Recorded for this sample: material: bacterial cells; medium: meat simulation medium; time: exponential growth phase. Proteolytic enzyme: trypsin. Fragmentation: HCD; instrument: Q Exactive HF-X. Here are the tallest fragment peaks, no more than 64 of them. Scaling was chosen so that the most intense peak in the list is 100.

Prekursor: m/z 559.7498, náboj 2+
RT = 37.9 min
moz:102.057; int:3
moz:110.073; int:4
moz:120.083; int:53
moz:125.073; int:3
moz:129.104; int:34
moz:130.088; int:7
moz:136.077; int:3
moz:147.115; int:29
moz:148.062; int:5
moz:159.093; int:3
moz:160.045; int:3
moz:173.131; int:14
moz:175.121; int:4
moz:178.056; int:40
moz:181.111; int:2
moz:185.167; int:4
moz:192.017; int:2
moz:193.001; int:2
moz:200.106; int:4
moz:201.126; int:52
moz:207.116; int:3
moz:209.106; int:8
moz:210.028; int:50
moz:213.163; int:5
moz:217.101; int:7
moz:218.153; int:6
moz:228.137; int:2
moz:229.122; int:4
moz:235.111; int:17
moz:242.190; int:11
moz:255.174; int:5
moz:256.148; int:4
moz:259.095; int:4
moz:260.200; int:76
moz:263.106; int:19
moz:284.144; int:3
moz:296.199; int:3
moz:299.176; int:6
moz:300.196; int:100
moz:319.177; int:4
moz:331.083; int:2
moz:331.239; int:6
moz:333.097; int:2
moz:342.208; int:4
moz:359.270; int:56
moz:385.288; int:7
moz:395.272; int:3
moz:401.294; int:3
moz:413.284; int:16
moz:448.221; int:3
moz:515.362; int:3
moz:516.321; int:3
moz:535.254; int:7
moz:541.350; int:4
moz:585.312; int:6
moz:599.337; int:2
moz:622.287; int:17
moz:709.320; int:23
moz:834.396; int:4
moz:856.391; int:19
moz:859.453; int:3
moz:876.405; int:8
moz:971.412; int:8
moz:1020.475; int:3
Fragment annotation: 175.12 y1, 319.18 y3, 448.22 y4, 535.25 y5, 622.29 y6, 709.32 y7, 856.39 y8, 971.41 y9, 263.11 b2, 235.11 a2, 102.06 imm E, 120.08 imm F
Proposed peptide: FDFSSSESGR, probability 99%
Mods: none; Intensity explained: 22%; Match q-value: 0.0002; Measured neutral mass: 1117.485 Da; Residues the ladder does not order: S8-G9